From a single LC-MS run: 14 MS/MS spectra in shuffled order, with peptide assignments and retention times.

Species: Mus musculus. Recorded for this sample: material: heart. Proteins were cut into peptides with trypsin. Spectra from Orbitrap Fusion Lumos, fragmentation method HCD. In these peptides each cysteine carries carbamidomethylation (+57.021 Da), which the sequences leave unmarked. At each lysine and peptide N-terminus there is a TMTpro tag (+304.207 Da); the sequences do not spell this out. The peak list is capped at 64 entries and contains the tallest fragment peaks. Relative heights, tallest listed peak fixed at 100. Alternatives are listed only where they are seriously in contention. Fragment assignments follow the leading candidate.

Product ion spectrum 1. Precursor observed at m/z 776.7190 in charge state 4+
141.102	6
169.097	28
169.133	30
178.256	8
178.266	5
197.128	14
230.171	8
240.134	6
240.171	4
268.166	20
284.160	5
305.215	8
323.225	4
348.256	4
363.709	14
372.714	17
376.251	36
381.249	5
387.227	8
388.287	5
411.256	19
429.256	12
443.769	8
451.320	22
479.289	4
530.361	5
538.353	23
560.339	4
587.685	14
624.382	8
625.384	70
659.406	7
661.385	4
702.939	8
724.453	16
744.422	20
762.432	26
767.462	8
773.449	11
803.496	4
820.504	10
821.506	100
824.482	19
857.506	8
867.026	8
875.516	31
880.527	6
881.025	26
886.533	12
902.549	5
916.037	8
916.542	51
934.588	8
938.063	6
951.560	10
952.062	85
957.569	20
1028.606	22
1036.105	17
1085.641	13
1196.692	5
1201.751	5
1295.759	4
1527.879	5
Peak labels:
ion	m/z
internal AP-CO	141.102
internal AP	169.097
internal PV-CO	169.133
internal PV	197.128
internal AAP	240.134
internal PAV	268.166
internal PVS	284.160
whole tag	305.215
a1	348.256
b1	376.251
internal PAVL	381.249
y5 2+	411.256
y1	451.320
internal PK	530.361
y2	538.353
b3	560.339
y3	625.384
internal PKE	659.406
b4	661.385
b8 2+	702.939
y4	724.453
b5-H2O	744.422
b5	762.432
b9 2+	767.462
internal PKEN	773.449
y5-H2O	803.496
y5	821.506
b10 2+	824.482
b6-H2O	857.506
b6	875.516
b11 2+	881.025
internal PKENL	886.533
b12 2+	916.542
y6	934.588
b13 2+	952.062
internal PKENLA	957.569
b15 2+	1036.105
b16 2+	1085.641
y9	1201.751
Sequences that fit:
  APSTTIPKENLAAPAVLPVSSK (99%)
Eluted at 69.7 min

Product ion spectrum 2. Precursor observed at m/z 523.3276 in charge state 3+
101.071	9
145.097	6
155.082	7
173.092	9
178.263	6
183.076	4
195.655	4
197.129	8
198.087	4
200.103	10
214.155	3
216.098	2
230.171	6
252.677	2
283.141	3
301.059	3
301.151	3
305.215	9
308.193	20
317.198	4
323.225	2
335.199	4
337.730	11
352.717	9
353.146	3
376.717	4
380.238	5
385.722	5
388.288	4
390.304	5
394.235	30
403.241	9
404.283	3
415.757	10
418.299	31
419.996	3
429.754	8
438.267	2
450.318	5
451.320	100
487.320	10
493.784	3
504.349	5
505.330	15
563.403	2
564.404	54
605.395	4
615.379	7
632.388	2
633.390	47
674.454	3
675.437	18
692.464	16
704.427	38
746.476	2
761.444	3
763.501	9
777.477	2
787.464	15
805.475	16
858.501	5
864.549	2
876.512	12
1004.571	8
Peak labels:
ion	m/z
immonium Q	101.071
internal AT-CO	145.097
internal AT-H2O	155.082
internal AT	173.092
internal SQ-H2O	198.087
internal QA	200.103
internal SQ	216.098
internal QAT-H2O	283.141
internal QAT	301.151
whole tag	305.215
a1	390.304
b1	418.299
y1	451.320
b2-H2O	487.320
b2	505.330
y2	564.404
a3	605.395
b3-H2O	615.379
b3	633.390
y3-H2O	674.454
y3-NH3	675.437
y3	692.464
b4	704.427
y4-NH3	746.476
y4	763.501
a5	777.477
b5-H2O	787.464
b5	805.475
b6-H2O	858.501
y5	864.549
b6	876.512
b7	1004.571
Sequences that fit:
  ISQATAQIK (99%)
Eluted at 45.1 min

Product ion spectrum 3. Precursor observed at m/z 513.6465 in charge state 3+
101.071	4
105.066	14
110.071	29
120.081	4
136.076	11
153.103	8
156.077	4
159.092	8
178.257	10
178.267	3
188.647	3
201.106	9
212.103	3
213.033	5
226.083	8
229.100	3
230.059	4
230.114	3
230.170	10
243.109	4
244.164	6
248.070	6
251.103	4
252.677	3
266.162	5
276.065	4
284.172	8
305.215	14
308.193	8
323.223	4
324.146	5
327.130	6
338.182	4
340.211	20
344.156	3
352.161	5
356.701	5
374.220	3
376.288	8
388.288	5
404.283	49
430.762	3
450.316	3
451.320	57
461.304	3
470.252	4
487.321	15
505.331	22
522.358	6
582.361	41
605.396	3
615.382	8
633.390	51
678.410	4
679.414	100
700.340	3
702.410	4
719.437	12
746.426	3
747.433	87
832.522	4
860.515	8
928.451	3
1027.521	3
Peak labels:
ion	m/z
immonium Q	101.071
internal PM-CO	201.106
internal TQ-H2O	212.103
internal PM	229.100
internal TQ	230.114
internal QN	243.109
whole tag	305.215
y3 2+	340.211
internal TQN	344.156
a1	376.288
b1	404.283
y1	451.320
b2-H2O	487.321
b2	505.331
y2	582.361
a3	605.396
b3-H2O	615.382
b3	633.390
y3	679.414
a4	719.437
b4	747.433
a5	832.522
b5	860.515
Sequences that fit:
  VTQNLPMK (99%)
Eluted at 50.2 min

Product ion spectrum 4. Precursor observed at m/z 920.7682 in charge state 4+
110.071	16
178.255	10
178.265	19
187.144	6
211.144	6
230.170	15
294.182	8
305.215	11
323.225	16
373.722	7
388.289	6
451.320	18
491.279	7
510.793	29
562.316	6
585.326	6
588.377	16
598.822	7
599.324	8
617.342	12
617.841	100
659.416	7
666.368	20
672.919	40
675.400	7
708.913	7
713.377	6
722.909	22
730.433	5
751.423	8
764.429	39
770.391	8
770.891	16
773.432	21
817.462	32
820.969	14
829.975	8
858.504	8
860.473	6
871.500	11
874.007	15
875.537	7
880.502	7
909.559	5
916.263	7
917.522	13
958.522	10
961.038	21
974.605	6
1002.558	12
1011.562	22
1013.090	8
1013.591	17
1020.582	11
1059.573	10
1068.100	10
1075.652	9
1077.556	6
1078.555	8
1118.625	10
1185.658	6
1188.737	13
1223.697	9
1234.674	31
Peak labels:
ion	m/z
internal IP	211.144
whole tag	305.215
y1	451.320
b6 2+	510.793
b8 2+	617.841
b9 2+	666.368
y10 2+	672.919
b10 2+	722.909
y11 2+	730.433
b11-H2O 2+	764.429
b11 2+	773.432
y13 2+	817.462
b12-H2O 2+	820.969
b12 2+	829.975
y5-NH3	858.504
b13-H2O 2+	871.500
y14 2+	874.007
y5	875.537
b13 2+	880.502
precursor-H2O 4+	916.263
y15 2+	917.522
b15-H2O 2+	958.522
y16 2+	961.038
y6	974.605
y17 2+	1011.562
b6	1020.582
y18 2+	1068.100
y7	1075.652
y19 2+	1118.625
y8	1188.737
y21 2+	1223.697
b8	1234.674
Sequences that fit:
  YRIPADVDPLTITSSLSSDGVLTVNGPRK (99%)
Eluted at 92.1 min

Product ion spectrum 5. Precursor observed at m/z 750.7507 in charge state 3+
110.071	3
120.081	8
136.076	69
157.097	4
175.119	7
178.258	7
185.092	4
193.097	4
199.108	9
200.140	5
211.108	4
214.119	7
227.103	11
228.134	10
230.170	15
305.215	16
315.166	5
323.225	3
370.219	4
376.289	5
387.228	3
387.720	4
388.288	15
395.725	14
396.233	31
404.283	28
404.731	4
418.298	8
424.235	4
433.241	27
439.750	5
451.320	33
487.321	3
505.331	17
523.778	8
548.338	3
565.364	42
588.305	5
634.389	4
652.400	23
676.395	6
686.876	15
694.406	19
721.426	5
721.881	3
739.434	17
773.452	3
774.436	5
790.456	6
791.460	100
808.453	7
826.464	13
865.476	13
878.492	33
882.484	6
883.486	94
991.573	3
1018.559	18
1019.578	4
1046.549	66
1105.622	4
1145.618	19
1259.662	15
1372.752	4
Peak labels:
ion	m/z
immonium F	120.081
immonium Y	136.076
internal SP-CO	157.097
internal SP	185.092
internal PE-CO	199.108
internal NL-CO	200.140
internal VN	214.119
internal PE	227.103
internal NL	228.134
whole tag	305.215
internal NLS	315.166
a1	376.289
y4-H2O 2+	387.228
y4-NH3 2+	387.720
y4 2+	396.233
b1	404.283
y5 2+	439.750
y1	451.320
b2-H2O	487.321
b2	505.331
y2-NH3	548.338
y2	565.364
b3-H2O	634.389
b3	652.400
y3-H2O	676.395
y3	694.406
b4-H2O	721.426
b4	739.434
y4-H2O	773.452
y4-NH3	774.436
y4	791.460
b5-H2O	808.453
b5	826.464
b6-H2O	865.476
y5	878.492
b6	883.486
y6	991.573
a7	1018.559
b7	1046.549
y7	1105.622
b8	1145.618
b9	1259.662
b10	1372.752
Sequences that fit:
  VTFSSGYVNLSPENK (99%)
Eluted at 69.0 min

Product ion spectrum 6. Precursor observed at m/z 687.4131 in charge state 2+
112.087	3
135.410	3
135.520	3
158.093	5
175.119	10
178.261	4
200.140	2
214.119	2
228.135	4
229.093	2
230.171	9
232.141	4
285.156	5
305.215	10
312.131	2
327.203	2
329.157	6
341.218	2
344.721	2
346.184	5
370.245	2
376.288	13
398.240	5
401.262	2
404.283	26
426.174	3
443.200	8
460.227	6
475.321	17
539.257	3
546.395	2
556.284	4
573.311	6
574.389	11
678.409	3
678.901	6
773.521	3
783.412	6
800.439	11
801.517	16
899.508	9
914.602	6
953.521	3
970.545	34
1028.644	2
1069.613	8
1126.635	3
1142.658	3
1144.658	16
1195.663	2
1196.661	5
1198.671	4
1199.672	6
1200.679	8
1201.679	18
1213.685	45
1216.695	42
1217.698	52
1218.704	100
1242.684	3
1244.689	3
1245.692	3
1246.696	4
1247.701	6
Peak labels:
ion	m/z
immonium R-NH3	112.087
y1-NH3	158.093
y1	175.119
y2	232.141
internal AVN	285.156
whole tag	305.215
internal VNI	327.203
y3-NH3	329.157
internal NIL	341.218
y3	346.184
a1	376.288
internal AVNI	398.240
b1	404.283
y4-NH3	443.200
y4	460.227
b2	475.321
a3	546.395
y5-NH3	556.284
y5	573.311
b3	574.389
precursor-H2O 2+	678.409
precursor-NH3 2+	678.901
a5	773.521
y7-NH3	783.412
y7	800.439
b5	801.517
y8	899.508
b6	914.602
y9-NH3	953.521
y9	970.545
b7	1028.644
Sequences that fit:
  VAVNILNNGR (99%)
Eluted at 53.5 min

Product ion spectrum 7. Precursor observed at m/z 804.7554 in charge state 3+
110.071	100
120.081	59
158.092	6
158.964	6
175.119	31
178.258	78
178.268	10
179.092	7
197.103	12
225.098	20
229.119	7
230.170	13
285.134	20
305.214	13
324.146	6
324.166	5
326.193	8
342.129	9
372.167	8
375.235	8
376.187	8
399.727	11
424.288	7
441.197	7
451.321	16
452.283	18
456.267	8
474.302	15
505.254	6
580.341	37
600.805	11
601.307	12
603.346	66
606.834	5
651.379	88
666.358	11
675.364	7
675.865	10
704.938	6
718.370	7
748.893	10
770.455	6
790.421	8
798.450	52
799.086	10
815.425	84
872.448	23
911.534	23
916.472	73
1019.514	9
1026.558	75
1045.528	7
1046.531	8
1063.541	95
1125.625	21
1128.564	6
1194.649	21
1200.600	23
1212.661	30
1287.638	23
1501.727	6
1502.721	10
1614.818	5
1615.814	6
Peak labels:
ion	m/z
immonium H	110.071
immonium F	120.081
y1-NH3	158.092
y1	175.119
internal SH-CO	197.103
internal SH	225.098
internal LD	229.119
internal HF	285.134
whole tag	305.214
internal VSH	324.166
internal PDE	342.129
internal SHF	372.167
y3	375.235
internal FLD	376.187
a1	424.288
internal PDEV	441.197
b1	452.283
y4	474.302
b2	580.341
y10 2+	600.805
y10 2+ isotope	601.307
y5	603.346
b3	651.379
b9-H2O 2+	666.358
b9 2+	675.364
b9 2+ isotope	675.865
y6	718.370
b10 2+	748.893
a4	770.455
b11-H2O 2+	790.421
b4	798.450
precursor-NH3 3+	799.086
y7	815.425
b5	911.534
y8	916.472
b15 2+	1019.514
b6	1026.558
y9-H2O	1045.528
y9-H2O isotope	1046.531
y9	1063.541
b7	1125.625
b8-H2O	1194.649
y10	1200.600
b8	1212.661
y11	1287.638
y13	1501.727
y13 isotope	1502.721
y14	1614.818
y14 isotope	1615.814
Sequences that fit:
  FQAFLDVSHFTPDEVTVR (99%)
Eluted at 93.6 min

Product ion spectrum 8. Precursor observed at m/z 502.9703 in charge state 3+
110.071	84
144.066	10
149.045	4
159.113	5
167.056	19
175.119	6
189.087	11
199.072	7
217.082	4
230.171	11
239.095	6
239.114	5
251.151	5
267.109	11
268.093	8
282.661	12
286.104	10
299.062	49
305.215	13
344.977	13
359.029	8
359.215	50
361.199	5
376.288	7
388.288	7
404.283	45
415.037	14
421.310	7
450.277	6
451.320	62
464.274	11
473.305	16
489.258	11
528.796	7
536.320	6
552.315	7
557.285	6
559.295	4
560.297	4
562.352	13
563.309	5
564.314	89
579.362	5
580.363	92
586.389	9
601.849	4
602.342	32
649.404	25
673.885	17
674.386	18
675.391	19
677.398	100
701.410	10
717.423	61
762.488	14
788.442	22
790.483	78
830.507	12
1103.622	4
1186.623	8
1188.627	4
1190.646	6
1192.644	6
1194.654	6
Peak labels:
ion	m/z
immonium H	110.071
internal HE-CO	239.114
internal LH	251.151
internal HE	267.109
whole tag	305.215
y3 2+	359.215
a1	376.288
b1	404.283
y1	451.320
b5 2+	464.274
b6 2+	528.796
a2	536.320
y6 2+	552.315
y2-H2O	562.352
b2	564.314
y2	580.363
a3	649.404
b3	677.398
y3	717.423
a4	762.488
b4	790.483
y4	830.507
y6	1103.622
Sequences that fit:
  VCLLHEK (99%)
Eluted at 44.0 min

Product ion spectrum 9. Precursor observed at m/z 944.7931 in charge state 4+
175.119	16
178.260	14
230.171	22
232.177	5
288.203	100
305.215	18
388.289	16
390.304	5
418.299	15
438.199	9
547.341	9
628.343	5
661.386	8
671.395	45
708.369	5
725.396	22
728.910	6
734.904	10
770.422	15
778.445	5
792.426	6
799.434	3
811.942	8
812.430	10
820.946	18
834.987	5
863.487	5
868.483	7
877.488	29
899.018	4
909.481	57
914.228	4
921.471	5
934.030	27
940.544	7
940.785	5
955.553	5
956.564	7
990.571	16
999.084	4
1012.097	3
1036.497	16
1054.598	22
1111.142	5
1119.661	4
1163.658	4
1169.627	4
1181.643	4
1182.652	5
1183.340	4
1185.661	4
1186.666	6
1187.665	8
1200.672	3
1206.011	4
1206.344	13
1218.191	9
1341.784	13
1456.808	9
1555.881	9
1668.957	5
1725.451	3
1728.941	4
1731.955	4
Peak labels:
ion	m/z
y1	175.119
y2	288.203
whole tag	305.215
a1	390.304
b1	418.299
internal PPQD	438.199
b2	547.341
y5	628.343
b3	661.386
y9 2+	671.395
y6-NH3	708.369
y6	725.396
y10 2+	728.910
b7 2+	734.904
b8 2+	770.422
y11 2+	778.445
b4	792.426
b9-H2O 2+	811.942
y7	812.430
b9 2+	820.946
y12 2+	834.987
b10-H2O 2+	868.483
b10 2+	877.488
y13 2+	899.018
y8	909.481
y19 3+	914.228
b5	921.471
b11 2+	934.030
precursor-NH3 4+	940.544
y14 2+	955.553
b17 3+	956.564
b12 2+	990.571
y15 2+	1012.097
b6	1036.497
b13 2+	1054.598
b14 2+	1111.142
b23 3+	1163.658
b16 2+	1218.191
y9	1341.784
y10	1456.808
y11	1555.881
y12	1668.957
Sequences that fit:
  IENMEDKATLILQIVDKPSPPQDIR (99%)
Eluted at 107.5 min

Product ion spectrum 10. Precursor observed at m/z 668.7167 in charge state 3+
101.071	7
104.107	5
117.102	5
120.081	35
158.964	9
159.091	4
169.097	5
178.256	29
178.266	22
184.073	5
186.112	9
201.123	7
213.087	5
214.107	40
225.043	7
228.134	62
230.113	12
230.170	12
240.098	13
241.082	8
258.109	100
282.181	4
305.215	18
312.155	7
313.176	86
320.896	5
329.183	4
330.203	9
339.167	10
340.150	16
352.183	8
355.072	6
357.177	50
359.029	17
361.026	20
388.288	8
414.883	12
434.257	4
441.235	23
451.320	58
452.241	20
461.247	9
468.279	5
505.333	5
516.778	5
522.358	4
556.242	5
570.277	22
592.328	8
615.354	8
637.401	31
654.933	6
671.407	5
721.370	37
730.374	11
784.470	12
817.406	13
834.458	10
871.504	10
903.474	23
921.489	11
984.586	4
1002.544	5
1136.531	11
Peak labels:
ion	m/z
immonium F	120.081
immonium W	159.091
whole tag	305.215
y1	451.320
b3	592.328
y2	637.401
b4	721.370
y3	784.470
b5	834.458
y4	871.504
b6-H2O	903.474
b6	921.489
y5	984.586
b7-H2O	1002.544
Sequences that fit:
  DATEISVLSFWK (99%)
Eluted at 103.5 min

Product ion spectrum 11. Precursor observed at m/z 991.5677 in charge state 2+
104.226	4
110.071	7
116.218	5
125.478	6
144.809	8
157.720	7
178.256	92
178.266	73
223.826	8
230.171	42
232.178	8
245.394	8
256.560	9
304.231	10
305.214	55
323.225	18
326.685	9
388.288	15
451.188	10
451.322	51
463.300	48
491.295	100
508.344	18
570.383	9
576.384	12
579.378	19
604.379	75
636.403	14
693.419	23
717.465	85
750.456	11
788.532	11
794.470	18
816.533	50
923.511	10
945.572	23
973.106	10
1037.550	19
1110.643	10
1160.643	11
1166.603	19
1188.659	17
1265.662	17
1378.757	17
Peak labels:
ion	m/z
whole tag	305.214
y1	451.322
a1	463.300
b1	491.295
a2	576.384
y2	579.378
b2	604.379
y3	693.419
b3	717.465
a4	788.532
y4	794.470
b4	816.533
y5	923.511
b5	945.572
y6	1037.550
y7	1166.603
b7	1188.659
y8	1265.662
y9	1378.757
Sequences that fit:
  WLLVENETNQK (99%)
Eluted at 73.5 min

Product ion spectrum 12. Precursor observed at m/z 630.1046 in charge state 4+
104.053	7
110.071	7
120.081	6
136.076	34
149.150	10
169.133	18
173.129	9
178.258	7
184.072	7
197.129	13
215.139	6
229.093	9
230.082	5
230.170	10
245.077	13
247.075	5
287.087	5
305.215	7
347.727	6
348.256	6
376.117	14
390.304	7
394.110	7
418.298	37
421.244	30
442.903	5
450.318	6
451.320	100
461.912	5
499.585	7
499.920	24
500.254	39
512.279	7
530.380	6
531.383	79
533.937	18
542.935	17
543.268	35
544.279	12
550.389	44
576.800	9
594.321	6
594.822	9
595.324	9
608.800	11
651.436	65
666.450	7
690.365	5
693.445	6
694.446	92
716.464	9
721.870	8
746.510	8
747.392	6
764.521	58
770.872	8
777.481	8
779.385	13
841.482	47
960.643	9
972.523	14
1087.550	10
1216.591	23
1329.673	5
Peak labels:
ion	m/z
immonium M	104.053
immonium Y	136.076
internal PV-CO	169.133
internal PV	197.129
internal LT	215.139
internal NN	229.093
internal DE	245.077
internal MD	247.075
whole tag	305.215
internal MDE	376.117
a1	390.304
internal M(ox)MD	394.110
b1	418.298
y1	451.320
b2	531.383
y2	550.389
y3	651.436
a3	666.450
b3	694.446
y4-H2O	746.510
y4	764.521
b4-CH4SO	777.481
b4	841.482
y6	960.643
b5	972.523
b6	1087.550
b7	1216.591
b8	1329.673
Sequences that fit:
  ILYM(ox)MDEINNPVLTVK (99%)
Eluted at 98.2 min

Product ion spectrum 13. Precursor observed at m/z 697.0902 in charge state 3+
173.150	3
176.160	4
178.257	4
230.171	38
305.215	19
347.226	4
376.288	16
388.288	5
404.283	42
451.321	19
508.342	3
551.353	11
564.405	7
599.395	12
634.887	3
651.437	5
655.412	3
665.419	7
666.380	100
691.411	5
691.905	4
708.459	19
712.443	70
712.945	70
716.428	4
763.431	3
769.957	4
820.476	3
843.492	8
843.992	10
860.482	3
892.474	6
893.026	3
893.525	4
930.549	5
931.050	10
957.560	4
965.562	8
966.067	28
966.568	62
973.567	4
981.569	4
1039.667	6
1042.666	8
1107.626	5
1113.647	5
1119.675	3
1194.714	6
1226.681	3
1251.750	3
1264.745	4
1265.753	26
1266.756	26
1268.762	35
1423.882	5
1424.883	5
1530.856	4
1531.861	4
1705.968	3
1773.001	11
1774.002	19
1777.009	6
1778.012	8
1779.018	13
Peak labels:
ion	m/z
whole tag	305.215
a1	376.288
b1	404.283
y1	451.321
b2	551.353
y2	564.405
y6 2+	599.395
y3	651.437
b3	666.380
y4	708.459
y8 2+	712.443
y8 2+ isotope	712.945
internal PEGK	716.428
b4	763.431
y9 2+	769.957
y10 2+	843.492
y10 2+ isotope	843.992
internal PEGKGS	860.482
b5	892.474
y8	1423.882
y8 isotope	1424.883
Sequences that fit:
  VFDPEGKGSLK (99%)
Eluted at 55.4 min

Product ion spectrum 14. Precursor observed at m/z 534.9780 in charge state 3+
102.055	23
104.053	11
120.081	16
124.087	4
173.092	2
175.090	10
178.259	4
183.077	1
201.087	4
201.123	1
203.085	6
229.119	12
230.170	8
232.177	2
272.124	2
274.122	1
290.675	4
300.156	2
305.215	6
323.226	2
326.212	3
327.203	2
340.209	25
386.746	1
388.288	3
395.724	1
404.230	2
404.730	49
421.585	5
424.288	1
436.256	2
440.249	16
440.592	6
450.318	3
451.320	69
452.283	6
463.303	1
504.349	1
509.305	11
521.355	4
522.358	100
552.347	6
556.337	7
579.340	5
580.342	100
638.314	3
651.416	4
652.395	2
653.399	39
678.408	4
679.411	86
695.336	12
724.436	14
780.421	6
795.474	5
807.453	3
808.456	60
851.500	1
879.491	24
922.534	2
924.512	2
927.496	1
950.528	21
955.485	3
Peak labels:
ion	m/z
immonium E	102.055
immonium M	104.053
immonium F	120.081
internal EA-CO	173.092
internal AM-CO	175.090
internal EA-H2O	183.077
internal EA	201.087
internal VE-CO	201.123
internal AM	203.085
internal VE	229.119
internal EAA	272.124
internal AAM	274.122
internal AVE	300.156
whole tag	305.215
y3 2+	327.203
a1	424.288
y1	451.320
b1	452.283
y2-H2O	504.349
b2	509.305
y2	522.358
a3	552.347
b3	580.342
a4	651.416
y3	653.399
b4	679.411
y4	724.436
y5	795.474
b5	808.456
a6	851.500
b6	879.491
a7	922.534
y6	924.512
b7	950.528
Sequences that fit:
  FGAVEAAMAK (99%)
Eluted at 70.2 min